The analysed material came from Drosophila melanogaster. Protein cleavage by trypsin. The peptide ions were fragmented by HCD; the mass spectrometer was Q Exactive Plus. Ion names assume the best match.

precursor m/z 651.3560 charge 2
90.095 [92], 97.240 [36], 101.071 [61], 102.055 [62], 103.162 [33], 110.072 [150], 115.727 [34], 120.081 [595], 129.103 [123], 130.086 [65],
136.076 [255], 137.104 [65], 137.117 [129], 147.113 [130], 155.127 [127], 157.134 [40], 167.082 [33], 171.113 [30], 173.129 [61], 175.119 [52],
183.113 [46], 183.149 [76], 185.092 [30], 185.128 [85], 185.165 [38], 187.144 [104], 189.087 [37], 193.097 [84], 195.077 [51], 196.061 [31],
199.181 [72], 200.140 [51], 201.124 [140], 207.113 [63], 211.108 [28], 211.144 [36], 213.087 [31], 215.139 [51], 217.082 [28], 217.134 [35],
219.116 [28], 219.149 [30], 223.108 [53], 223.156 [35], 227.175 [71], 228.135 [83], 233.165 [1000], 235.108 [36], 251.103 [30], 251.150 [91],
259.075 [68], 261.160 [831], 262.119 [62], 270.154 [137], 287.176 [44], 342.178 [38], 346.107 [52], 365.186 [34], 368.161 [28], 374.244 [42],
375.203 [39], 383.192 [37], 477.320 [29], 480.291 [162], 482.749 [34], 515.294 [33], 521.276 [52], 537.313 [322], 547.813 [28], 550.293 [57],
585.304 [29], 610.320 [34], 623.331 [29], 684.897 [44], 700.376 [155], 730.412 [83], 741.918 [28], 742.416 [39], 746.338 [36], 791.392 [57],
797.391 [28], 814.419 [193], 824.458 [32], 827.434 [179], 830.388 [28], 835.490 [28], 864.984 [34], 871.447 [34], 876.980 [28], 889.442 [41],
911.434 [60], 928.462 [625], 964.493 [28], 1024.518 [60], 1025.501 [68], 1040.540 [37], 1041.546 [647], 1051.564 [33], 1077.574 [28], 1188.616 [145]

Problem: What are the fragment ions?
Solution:
- 120.081: Imm-F
- 136.076: Imm-Y
- 137.117: y_1-H2O
- 155.127: y_1
- 183.149: internal PL-CO
- 200.140: internal IN-CO
- 211.144: internal PL
- 228.135: internal IN
- 233.165: a_2
- 261.160: b_2
- 270.154: y_2
- 342.178: y_6-NH3(2+)
- 374.244: b_3
- 375.203: internal FIN
- 383.192: internal GPLD
- 480.291: y_4
- 521.276: y_9(2+)
- 537.313: y_5
- 585.304: b_5-NH3
- 700.376: y_6
- 797.391: y_7-NH3
- 814.419: y_7
- 911.434: y_8-NH3
- 928.462: y_8
- 1024.518: y_9-NH3
- 1041.546: y_9
- 1188.616: y_10

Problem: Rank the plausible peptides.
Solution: IFINNYGPLDK(+8) (confident)

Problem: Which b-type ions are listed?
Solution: b2 and b3.

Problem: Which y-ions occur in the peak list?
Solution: y1, y2, y4, y5, y6, y7, y8, y9 and y10.

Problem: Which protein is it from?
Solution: Probable Ufm1-specific protease 2 (Ufsp2, Q9VUR0), residues 179 to 189.